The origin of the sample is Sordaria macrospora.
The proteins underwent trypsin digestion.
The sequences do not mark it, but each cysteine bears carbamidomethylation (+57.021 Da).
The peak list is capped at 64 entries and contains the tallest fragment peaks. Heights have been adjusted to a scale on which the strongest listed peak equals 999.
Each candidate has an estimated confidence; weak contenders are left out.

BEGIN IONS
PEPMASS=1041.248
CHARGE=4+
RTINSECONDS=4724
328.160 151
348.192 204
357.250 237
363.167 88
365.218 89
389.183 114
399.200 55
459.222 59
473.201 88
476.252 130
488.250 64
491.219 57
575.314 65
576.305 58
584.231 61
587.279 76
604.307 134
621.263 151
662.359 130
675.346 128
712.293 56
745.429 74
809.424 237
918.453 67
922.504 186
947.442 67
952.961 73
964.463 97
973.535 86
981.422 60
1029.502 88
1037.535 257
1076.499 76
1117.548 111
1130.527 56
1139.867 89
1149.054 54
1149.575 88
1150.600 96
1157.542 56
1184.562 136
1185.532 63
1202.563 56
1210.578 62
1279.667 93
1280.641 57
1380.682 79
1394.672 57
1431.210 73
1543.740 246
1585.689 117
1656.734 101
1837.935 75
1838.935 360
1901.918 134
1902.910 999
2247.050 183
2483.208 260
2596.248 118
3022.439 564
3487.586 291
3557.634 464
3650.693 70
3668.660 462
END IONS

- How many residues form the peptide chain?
  Peptide length = 36 residues.

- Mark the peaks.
  internal-AQQ: 328.160
b(3)+: 348.192
y(3)+: 357.250
internal-YAQ: 363.167
internal-AQQA: 399.200
b(4)-NH3+: 459.222
b(4)+: 476.252
y(5)+: 575.314
b(5)-NH3+: 587.279
b(5)+: 604.307
y(6)+: 662.359
b(6)+: 675.346
y(7)+: 809.424
y(8)+: 922.504
y(9)-CH4SO+: 973.535
y(26)+++: 1029.502
y(9)+: 1037.535
b(10)+: 1076.499
b(20)++: 1130.527
y(19)++: 1149.054
y(10)+: 1150.600
y(11)+: 1279.667
y(12)+: 1394.672
y(26)++: 1543.740
y(16)-CH4SO+: 1838.935
y(16)+: 1902.910
y(21)+: 2483.208
y(22)+: 2596.248
y(30)+: 3487.586
y(32)-H2O+: 3668.660

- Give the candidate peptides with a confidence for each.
  - LYAQQAADNTPETYLADKEHPPQWDEIDIFSAM[Oxidation]PIK | very high, 99%

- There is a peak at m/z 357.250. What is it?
  At m/z 357.250 the ion is y(3)+, which denotes the last 3 residues (PIK), charge 1+.

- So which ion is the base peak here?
  Peak m/z 1902.910 -> y(16)+: the last 16 residues (PPQWDEIDIFSAMPIK), charge 1+.

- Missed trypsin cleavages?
  Missed sites: 1, after K18.